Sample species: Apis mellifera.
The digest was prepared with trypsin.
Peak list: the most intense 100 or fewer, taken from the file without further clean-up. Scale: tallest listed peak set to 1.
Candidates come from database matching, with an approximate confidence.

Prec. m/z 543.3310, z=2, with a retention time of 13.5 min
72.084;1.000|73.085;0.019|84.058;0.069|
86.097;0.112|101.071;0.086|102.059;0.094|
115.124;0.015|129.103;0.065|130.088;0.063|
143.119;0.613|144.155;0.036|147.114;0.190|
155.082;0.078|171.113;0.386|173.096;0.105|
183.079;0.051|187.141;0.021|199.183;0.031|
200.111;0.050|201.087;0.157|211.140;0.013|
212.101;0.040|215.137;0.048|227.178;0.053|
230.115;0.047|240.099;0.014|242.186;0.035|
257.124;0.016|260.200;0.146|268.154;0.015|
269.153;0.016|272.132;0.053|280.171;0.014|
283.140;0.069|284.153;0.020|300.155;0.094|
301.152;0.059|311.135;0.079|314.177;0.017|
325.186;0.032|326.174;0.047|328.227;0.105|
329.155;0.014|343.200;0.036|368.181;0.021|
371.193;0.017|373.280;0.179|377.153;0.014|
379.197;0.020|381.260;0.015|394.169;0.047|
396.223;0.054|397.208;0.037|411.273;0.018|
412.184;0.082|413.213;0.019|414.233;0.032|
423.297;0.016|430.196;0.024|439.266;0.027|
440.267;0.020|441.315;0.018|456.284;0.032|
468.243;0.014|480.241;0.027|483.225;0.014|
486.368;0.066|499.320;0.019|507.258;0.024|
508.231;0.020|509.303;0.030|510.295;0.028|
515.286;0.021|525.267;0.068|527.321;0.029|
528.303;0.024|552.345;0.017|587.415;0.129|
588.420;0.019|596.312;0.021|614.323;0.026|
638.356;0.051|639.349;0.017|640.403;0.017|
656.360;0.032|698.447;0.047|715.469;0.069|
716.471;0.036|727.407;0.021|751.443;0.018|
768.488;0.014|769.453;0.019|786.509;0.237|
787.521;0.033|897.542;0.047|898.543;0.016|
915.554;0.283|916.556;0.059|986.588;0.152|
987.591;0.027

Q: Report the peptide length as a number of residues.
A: Peptide length = 10 residues.

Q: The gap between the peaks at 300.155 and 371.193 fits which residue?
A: The difference is 71.038, which corresponds to alanine (A), residue mass 71.037.

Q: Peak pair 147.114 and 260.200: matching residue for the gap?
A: The gap comes to 113.086. The residue that fits is leucine or isoleucine (L/I), residue mass 113.084.

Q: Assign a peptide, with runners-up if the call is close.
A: VAEAQTLLLK (prob. 99%)

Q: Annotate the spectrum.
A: 86.097 [immonium L/I], 101.071 [immonium Q], 129.103 [y(1)-H2O], 130.088 [y(1)-NH3], 143.119 [a(2)], 147.114 [y(1)], 171.113 [b(2)], 173.096 [internal-AE-CO], 183.079 [internal-AE-H2O], 187.141 [internal-TL-CO], 199.183 [internal-LL-CO], 201.087 [internal-AE], 212.101 [internal-QT-H2O], 215.137 [internal-TL], 227.178 [internal-LL], 230.115 [internal-QT], 242.186 [y(2)-H2O], 260.200 [y(2)], 283.140 [internal-AQT-H2O], 300.155 [b(3)], 301.152 [internal-AQT], 328.227 [internal-TLL], 343.200 [a(4)], 371.193 [b(4)], 373.280 [y(3)], 414.233 [internal-AQTL], 430.196 [internal-EAQT], 441.315 [internal-TLLL], 456.284 [internal-QTLL], 486.368 [y(4)], 587.415 [y(5)], 588.420 [y(5) M+1], 698.447 [y(6)-NH3], 715.469 [y(6)], 716.471 [y(6) M+1], 768.488 [y(7)-H2O], 786.509 [y(7)], 787.521 [y(7) M+1], 897.542 [y(8)-H2O], 898.543 [y(8)-H2O M+1], 915.554 [y(8)], 916.556 [y(8) M+1], 986.588 [y(9)], 987.591 [y(9) M+1]

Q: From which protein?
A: Fructose-bisphosphate aldolase (LOC725455, A0A7M7MTN4), residues 338 to 347.

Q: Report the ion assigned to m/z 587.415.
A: Peak m/z 587.415 -> y(5): the last 5 residues (TLLLK), charge 1+.

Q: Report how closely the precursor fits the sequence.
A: The theoretical value, m/z 543.3319, yields a relative error of -1.6 ppm.